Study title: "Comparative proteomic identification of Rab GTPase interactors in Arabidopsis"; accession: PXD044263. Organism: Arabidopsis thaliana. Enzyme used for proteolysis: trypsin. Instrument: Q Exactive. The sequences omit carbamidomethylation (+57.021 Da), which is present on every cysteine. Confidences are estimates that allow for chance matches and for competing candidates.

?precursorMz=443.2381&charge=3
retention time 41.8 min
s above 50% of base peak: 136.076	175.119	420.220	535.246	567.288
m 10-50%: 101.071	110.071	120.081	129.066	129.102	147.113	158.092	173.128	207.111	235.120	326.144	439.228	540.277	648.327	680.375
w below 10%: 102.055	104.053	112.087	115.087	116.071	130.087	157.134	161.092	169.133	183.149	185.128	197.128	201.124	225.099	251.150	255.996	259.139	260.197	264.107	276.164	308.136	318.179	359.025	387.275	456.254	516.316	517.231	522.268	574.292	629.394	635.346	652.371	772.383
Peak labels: y1 +R = 175.119, y2 +T = 276.164, y4 +GS = 420.220, y5 +D = 535.246, y6 +L = 648.327, b3 +STH = 326.144, b4 +I = 439.228, b5 +Q = 567.288, b6 +L = 680.375, y1-NH3 = 158.092, y2-NH3 = 259.139, y5-H2O = 517.231, b3-H2O = 308.136, a2 = 161.092, int(HI) = 251.150, imm Q = 101.071, imm H = 110.071, imm R-NH3 = 112.087
ID: STHIQLLDGSTR
Confidence: 99%
Modifications: none | Order taken from the database: S1-H3, G9-S10